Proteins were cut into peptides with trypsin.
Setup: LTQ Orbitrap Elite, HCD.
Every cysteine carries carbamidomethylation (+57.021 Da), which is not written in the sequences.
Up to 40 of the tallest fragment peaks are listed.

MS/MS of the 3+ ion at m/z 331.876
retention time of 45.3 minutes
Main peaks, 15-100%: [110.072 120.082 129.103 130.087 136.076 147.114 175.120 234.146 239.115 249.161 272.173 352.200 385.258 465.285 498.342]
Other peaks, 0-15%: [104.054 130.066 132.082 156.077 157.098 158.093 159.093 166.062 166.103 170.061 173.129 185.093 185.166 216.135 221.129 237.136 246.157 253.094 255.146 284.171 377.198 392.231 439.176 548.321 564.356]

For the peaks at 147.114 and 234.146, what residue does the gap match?
Peak-to-peak difference 87.032; matches serine (S), residue mass 87.032.

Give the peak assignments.
147.114 -> y1 +K, 234.146 -> y2 +S, 166.103 -> y3^2 +P, 239.115 -> b2 +TH, 352.200 -> b3 +L, 465.285 -> b4 +L, 564.356 -> b5 +V, 129.103 -> y1-18, 130.087 -> y1-17, 216.135 -> y2-18, 157.098 -> y3-18^2, 110.072 -> H immonium

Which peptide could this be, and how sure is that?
{"THLLVVPSK": "99%"}

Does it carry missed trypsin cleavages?
The peptide contains none.

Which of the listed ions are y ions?
y1, y2 and y3.